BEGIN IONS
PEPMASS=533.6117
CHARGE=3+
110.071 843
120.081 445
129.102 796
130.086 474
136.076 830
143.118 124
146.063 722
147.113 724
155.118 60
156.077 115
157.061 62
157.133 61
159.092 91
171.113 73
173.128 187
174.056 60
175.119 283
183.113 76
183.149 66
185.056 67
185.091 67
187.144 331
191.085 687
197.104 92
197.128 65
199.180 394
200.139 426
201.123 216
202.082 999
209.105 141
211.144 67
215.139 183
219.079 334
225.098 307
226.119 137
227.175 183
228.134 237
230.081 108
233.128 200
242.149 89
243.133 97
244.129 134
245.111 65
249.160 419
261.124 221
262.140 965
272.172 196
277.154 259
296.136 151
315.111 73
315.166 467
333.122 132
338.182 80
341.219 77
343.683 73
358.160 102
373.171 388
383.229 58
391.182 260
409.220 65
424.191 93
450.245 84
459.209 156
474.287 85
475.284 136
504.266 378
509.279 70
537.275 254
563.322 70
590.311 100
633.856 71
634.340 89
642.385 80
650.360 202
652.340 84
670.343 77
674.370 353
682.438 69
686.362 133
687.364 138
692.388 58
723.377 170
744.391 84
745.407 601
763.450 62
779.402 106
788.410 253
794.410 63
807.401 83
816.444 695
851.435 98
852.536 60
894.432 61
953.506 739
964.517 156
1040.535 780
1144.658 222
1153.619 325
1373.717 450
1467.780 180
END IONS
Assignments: 147.113 [y(1)+ +K]; 262.140 [y(2)+ +D]; 391.182 [y(3)+ +E]; 504.266 [y(4)+ +L]; 674.370 [y(6)+ +GI]; 745.407 [y(7)+ +A]; 816.444 [y(8)+ +A]; 953.506 [y(9)+ +H]; 1040.535 [y(10)+ +S]; 1153.619 [y(11)+ +L]; 633.856 [y(12)++ +L]; 1467.780 [y(14)+ +SN]; 219.079 [b(2)+ +MS]; 333.122 [b(3)+ +N]; 129.102 [y(1)-H2O+]; 130.086 [y(1)-NH3+]; 244.129 [y(2)-H2O+]; 245.111 [y(2)-NH3+]; 373.171 [y(3)-H2O+]; 315.111 [b(3)-H2O+]; 191.085 [a(2)+]; 242.149 [internal AGI]; 296.136 [internal SHA]; 315.166 [internal SNL]; 338.182 [internal LSH]; 341.219 [internal NLL]; 358.160 [internal LED]; 409.220 [internal LSHA]; 110.071 [H immonium]
ID: MSNLLSHAAGILEDK
Posterior probability: 99%
Modified residues: none | Molecular formula: C68H115N19O23S | Calculated mass: 1597.8134 Da | Precursor mass error: -0.1 ppm | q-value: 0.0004 | Order not fixed by the main ion series: G10-I11

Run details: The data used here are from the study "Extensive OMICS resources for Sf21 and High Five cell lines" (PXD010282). Species in the dataset: Spodoptera frugiperda and Trichoplusia ni. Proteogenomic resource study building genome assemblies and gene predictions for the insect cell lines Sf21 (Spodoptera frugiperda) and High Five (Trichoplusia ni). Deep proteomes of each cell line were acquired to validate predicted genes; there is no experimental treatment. Recorded for this sample: strain: Sf21; material: cells; extract: tryptic peptides, high pH reversed-phase prefractionated; method: MaxQuant Andromeda peak list, HCD FTMS. Proteins were subjected to digestion with trypsin. The peak lists were processed by MaxQuant, which moves fragments of known charge to their 1+ m/z.